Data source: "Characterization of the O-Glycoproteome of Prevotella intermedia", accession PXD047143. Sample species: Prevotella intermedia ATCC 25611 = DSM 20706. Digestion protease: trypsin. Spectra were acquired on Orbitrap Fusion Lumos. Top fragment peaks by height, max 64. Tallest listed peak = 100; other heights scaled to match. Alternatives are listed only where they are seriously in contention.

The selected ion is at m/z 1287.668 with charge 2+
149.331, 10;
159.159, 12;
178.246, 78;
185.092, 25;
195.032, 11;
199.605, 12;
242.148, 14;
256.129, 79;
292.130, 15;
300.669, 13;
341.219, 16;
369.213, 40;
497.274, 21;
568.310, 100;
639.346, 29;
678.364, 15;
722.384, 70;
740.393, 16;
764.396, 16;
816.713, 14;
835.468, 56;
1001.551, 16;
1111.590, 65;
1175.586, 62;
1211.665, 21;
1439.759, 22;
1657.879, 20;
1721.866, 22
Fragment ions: 1175.586 is y10, 1721.866 is y15, 185.092 is b2, 256.129 is b3, 369.213 is b4, 497.274 is b5, 568.310 is b6, 639.346 is b7, 740.393 is b8, 764.396 is y7-CH4SO, 1111.590 is y10-CH4SO, 1439.759 is y13-CH4SO, 1657.879 is y15-CH4SO, 722.384 is b8-H2O, 835.468 is b9-H2O, 341.219 is a4, 242.148 is int IQ
Peptide candidates:
1. [Delta:H(2)C(2)]-SAAIQAATLFATQVPLHTM[Oxidation]QASFK	0.40
Precursor neutral mass: 2573.321 Da